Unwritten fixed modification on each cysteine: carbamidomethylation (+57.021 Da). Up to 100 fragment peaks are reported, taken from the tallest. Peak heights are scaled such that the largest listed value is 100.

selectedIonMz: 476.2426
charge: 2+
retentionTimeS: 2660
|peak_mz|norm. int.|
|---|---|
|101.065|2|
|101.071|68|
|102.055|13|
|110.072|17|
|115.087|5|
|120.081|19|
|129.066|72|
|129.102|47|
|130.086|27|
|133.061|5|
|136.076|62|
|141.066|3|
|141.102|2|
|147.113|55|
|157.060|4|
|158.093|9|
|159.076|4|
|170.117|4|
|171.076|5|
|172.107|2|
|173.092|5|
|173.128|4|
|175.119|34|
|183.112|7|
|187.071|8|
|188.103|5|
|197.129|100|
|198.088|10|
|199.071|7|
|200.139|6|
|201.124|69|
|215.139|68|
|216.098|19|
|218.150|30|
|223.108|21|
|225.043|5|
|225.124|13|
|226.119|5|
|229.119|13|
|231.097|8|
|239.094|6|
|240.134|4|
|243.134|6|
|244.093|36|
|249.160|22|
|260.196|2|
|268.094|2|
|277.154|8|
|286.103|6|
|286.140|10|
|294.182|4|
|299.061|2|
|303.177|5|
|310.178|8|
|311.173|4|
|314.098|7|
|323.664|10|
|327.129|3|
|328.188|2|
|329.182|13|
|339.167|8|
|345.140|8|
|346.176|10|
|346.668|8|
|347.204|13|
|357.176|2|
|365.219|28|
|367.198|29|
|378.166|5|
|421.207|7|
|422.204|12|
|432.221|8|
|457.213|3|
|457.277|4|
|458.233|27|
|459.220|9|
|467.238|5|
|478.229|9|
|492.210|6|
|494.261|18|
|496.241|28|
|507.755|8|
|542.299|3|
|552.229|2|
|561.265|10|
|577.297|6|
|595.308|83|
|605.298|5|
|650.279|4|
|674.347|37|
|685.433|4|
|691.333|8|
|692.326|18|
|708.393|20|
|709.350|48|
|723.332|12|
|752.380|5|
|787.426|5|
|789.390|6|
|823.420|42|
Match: GADIVEGYK 0.99
Chemical formula: C42H66N10O15
Monoisotopic mass: 950.4709 Da
Explained intensity: 42%
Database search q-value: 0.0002
Fragment annotation:
y5 595.308
b2 129.066
a2 101.071
Imm-Y 136.076
y1 147.113
y1-H2O 129.102
y7 823.420
b3 244.093
y3 367.198
y4 496.241
y1-NH3 130.086
y6 708.393
a3 216.098
Imm-E 102.055
a4 329.182
VEG internal 286.140
y4-H2O 478.229
b4-H2O 339.167
y2 310.178
y5-H2O 577.297
precursor-H2O^2 467.238
DIV internal 328.188
b4 357.176
Further peaks fit a co-eluting peptide: YLIEEQR, 2+, precursor 475.75. Ions: y1 175.119, b2 277.154, y2 303.177, y3 432.221, y4 561.265, y5 674.347, y6 787.426

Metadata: Protease for the digest: trypsin. The instrument was Q Exactive HF, and the fragmentation method was HCD.